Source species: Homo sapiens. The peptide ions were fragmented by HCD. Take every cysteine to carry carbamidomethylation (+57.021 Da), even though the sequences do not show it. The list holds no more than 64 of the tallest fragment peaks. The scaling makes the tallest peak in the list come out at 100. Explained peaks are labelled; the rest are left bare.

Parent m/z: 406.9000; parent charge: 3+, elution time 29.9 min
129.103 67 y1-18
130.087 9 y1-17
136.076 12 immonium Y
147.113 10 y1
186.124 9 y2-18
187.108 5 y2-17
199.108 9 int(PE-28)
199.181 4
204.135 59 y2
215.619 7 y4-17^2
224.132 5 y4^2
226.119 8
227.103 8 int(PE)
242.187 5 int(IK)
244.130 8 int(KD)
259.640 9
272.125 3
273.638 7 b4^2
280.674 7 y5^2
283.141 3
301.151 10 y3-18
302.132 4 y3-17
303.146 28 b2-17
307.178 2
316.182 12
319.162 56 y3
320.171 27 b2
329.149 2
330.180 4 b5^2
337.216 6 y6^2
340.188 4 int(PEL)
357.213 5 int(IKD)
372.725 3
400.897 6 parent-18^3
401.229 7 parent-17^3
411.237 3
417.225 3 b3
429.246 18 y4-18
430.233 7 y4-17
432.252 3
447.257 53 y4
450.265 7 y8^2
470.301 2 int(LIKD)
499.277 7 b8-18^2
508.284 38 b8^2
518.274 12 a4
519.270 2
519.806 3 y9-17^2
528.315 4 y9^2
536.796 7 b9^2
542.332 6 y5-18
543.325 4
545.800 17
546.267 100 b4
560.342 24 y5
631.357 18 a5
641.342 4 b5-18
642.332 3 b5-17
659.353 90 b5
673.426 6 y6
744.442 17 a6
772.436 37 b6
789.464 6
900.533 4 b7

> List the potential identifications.
- YRPELIKDGK	firm